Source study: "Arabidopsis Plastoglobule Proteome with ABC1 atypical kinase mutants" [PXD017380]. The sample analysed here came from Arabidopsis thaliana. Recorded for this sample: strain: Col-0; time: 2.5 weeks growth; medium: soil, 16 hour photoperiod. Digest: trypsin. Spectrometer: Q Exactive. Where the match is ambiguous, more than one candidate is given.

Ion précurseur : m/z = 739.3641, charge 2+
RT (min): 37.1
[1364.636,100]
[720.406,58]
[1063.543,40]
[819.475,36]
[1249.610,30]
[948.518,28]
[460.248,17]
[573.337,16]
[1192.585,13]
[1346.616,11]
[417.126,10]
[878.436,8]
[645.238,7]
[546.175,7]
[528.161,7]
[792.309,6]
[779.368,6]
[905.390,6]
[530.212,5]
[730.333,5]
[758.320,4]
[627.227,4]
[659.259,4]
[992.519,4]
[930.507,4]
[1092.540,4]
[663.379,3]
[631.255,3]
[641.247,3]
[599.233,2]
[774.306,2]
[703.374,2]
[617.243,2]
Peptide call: IN(deam)GEDEVFIGDIR
Match confidence: high
Chemical formula: C64H100N16O24 | Explained intensity: 85% | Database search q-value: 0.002 | Measured neutral mass: 1476.714 Da | Order not fixed by the main ion series: G10-R13
Identified fragments:
460.25: y4
573.34: y5
720.41: y6
819.48: y7
948.52: y8
1063.54: y9
1192.59: y10
1249.61: y11
1364.64: y12
530.21: b5
659.26: b6
758.32: b7
905.39: b8
703.37: y6-17
930.51: y8-18
1346.62: y12-18
641.25: b6-18
631.26: a6
417.13: int N(deam)GED